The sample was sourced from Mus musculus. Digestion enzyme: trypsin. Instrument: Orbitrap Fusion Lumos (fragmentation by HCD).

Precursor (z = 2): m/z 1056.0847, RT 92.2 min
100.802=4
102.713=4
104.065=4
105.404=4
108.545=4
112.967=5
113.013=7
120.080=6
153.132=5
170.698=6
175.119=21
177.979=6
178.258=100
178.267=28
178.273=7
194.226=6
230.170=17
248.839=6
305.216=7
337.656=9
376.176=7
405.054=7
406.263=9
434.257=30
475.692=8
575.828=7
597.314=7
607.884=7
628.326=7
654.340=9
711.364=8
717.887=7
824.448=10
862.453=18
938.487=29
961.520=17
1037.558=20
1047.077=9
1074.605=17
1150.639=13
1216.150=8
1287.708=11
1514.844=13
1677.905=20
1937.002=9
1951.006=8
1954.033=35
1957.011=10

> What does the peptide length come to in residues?
Number of residues: 17.

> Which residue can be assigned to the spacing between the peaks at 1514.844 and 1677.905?
Observed difference: 163.061. Matching residue: tyrosine (Y). Residue mass: 163.063.

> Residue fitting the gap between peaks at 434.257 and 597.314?
A residue mass of 163.063, that of tyrosine (Y), matches the observed gap of 163.057.

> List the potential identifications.
(+304.21)-EYGGLNVLVNNAGIAFR
How sure: 99%
Runners-up: -

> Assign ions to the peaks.
mz,ion
175.119,y1
862.453,y8
961.520,y9
1074.605,y10
1287.708,y12
1514.844,y15
1677.905,y16
434.257,b1
597.314,b2
654.340,b3
711.364,b4
824.448,b5
938.487,b6
1037.558,b7
1150.639,b8
406.263,a1
1047.077,parent-18^2+
120.080,immonium F
305.216,intact tag

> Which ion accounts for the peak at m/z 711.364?
The ion observed at m/z 711.364 is b4. It represents the first 4 residues (EYGG), charge 1+.

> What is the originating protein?
Carbonyl reductase [NADPH] 3 (Cbr3, Q8K354), residues 80 to 96.